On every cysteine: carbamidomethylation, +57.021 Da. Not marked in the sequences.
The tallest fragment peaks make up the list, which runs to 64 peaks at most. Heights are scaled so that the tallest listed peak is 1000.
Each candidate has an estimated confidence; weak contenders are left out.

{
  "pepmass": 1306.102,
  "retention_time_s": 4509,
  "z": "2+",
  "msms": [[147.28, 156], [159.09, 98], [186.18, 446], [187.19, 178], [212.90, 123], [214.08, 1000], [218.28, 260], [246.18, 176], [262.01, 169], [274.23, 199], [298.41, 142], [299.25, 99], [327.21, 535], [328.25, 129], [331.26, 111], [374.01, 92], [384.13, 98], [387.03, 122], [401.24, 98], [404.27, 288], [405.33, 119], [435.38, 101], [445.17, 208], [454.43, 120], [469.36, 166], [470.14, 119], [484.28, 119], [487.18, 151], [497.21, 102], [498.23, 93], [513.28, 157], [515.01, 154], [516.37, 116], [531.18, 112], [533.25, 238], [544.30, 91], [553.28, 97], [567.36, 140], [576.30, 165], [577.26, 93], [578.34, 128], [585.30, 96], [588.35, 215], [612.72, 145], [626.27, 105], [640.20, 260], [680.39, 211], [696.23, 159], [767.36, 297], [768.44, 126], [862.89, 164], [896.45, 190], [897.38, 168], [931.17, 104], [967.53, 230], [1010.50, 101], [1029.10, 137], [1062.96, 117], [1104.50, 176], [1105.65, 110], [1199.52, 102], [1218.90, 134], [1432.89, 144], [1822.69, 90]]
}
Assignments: 147.28 -> y1, 159.09 -> W immonium, 186.18 -> a2, 214.08 -> b2, 218.28 -> y2, 327.21 -> b3, 404.27 -> y3, 469.36 -> b4-H2O, 487.18 -> b4, 533.25 -> y4, 588.35 -> b5, 696.23 -> y5, 767.36 -> y6, 768.44 -> y6 iso1, 896.45 -> y7, 967.53 -> y8, 1062.96 -> y18 2+, 1104.50 -> y9, 1105.65 -> y9 iso1, 1199.52 -> y20 2+ or y10-H2O
Top candidate: NVLCTSNPYESELHAEAYEWAK
How sure: likely
Could also be: NVLCTSNPYESQLHAEAYEWAK via the M+1 peak, long shot
Neutral mass: 2610.189 Da

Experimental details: The sample originates from Salmonella phage SPN3US. Conditions of this sample: material: cells; medium: M9CA medium with glucose. Digestion of the proteins employed trypsin. The mass spectrometer used for acquisition was Orbitrap Fusion Lumos. Expect fragment mass errors of up to 0.5 m/z.